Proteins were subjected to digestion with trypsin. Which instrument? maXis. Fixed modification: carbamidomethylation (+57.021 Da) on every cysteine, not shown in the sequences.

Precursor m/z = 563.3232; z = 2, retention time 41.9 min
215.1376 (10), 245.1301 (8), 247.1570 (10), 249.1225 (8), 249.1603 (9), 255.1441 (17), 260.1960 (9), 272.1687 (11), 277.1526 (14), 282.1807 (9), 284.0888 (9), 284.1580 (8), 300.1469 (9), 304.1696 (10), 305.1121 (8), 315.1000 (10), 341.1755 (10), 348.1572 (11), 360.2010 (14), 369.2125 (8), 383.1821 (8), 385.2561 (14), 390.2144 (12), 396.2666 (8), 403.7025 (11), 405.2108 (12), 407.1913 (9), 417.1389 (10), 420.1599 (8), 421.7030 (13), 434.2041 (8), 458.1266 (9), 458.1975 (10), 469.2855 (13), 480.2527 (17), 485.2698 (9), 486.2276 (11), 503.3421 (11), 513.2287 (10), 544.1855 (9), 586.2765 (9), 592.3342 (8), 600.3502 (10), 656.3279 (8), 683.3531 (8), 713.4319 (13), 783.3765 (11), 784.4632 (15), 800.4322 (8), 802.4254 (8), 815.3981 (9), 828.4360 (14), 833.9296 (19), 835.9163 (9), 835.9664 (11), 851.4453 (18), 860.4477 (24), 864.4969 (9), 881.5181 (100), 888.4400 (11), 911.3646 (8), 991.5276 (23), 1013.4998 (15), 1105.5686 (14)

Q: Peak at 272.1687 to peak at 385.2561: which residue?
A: Peak-to-peak difference 113.0874; matches leucine or isoleucine (L/I), residue mass 113.0841.

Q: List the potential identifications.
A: FPPALQSIPR 0.99

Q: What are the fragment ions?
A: 245.1301 [b2], 255.1441 [y2-NH3], 272.1687 [y2], 282.1807 [int PAL], 385.2561 [y3], 600.3502 [y5], 713.4319 [y6], 784.4632 [y7], 864.4969 [y8-NH3], 881.5181 [y8]